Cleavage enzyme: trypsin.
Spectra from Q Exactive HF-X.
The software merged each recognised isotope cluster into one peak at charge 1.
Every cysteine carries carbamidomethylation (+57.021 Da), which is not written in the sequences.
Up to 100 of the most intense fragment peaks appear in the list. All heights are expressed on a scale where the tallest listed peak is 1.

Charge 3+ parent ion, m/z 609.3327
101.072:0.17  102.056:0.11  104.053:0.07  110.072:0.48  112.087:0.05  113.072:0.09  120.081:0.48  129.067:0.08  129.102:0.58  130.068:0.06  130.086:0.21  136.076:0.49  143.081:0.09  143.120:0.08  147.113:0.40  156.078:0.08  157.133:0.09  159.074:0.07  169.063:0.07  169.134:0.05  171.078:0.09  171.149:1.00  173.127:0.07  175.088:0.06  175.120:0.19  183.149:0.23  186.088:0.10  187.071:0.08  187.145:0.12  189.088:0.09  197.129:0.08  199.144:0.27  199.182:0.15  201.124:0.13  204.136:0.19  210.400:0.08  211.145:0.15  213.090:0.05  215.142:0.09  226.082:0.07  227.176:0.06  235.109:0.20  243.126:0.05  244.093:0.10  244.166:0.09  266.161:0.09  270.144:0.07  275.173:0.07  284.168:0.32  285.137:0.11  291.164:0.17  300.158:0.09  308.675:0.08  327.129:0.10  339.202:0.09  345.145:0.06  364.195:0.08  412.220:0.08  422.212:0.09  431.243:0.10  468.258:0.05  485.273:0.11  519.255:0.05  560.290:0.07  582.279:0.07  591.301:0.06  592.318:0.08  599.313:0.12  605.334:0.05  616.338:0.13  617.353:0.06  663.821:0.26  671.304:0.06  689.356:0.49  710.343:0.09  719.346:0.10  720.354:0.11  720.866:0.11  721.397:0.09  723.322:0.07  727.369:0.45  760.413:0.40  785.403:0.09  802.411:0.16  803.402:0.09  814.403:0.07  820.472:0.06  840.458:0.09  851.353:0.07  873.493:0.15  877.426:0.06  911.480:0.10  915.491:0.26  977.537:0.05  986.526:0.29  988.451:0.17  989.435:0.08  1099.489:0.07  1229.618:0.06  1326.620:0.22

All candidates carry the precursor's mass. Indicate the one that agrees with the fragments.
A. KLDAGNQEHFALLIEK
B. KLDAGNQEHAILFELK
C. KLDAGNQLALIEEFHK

Option C: KLDAGNQLALIEEFHK.

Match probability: 0.99
Matched peaks: 101.072 Imm-Q, 102.056 Imm-E, 110.072 Imm-H, 120.081 Imm-F, 129.102 y(1)-H2O, 130.086 y(1)-NH3, 147.113 y(1), 244.093 int. DAG, 266.161 y(2)-H2O, 284.168 y(2), 300.158 b(6)++, 339.202 b(3)-H2O, 364.195 b(7)++, 412.220 b(8)-NH3++, 431.243 y(3), 485.273 b(5), 560.290 y(4), 582.279 b(6)-NH3, 599.313 b(6), 605.334 y(10)-H2O++, 671.304 y(5)-H2O, 710.343 b(7)-NH3, 727.369 b(7), 802.411 y(6), 840.458 b(8), 911.480 b(9), 915.491 y(7), 986.526 y(8)